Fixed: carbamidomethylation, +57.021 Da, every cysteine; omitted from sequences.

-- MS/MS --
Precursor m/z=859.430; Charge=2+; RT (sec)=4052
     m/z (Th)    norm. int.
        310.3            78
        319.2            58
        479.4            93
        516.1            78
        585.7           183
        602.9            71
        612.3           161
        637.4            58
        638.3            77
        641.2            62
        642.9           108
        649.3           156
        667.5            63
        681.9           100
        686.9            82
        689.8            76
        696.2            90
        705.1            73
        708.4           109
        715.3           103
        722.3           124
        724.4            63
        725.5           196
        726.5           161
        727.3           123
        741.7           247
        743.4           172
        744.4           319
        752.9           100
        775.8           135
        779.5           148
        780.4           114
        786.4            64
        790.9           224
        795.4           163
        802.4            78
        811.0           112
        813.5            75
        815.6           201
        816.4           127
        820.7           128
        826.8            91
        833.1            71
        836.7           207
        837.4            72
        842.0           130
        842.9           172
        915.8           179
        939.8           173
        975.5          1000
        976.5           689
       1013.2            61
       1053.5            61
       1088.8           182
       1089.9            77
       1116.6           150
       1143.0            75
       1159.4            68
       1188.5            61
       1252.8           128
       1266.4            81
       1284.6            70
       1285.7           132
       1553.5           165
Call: MTNSPVLPVGSTTNGSR
Confidence in the match: 0.90
Calculated monoisotopic mass: 1716.8465 Da
Explained intensity: 38%
Bonds covered: 6 of 16
Protein match: Zinc finger E-box-binding homeobox 1 (ZEB1, P37275)
Taxon: Homo sapiens
What each peak is: y7 at 722.3; y8 at 779.5; y10 at 975.5; y11 at 1088.8; y13 at 1284.6; y13^2 at 642.9; b7 at 743.4; b9 at 939.8; b13 at 1285.7; y10-H2O^2 at 479.4; b6-H2O at 612.3; b7-H2O at 725.5; a7 at 715.3; y10 13C at 976.5; y11 13C at 1089.9

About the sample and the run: The material is from Homo sapiens. The study identifies proteins that co-immunoprecipitate with the PI3K alpha complex in a breast carcinoma cell line. Lysates were immunoprecipitated with p110alpha plus p85alpha antibodies or control IgG, separated by SDS-PAGE, and a band above 170 kDa present only in the PI3K alpha immunoprecipitate was analysed. Sample conditions: strain: CAL-51; material: cell lysate immunoprecipitate; health: breast carcinoma; treatment: control IgG; extract: SDS-PAGE gel band above 170 kDa. The digest was prepared with trypsin. Tandem mass spectra were obtained on LTQ Orbitrap Elite. The fragment scans are low resolution (about ±0.5 m/z).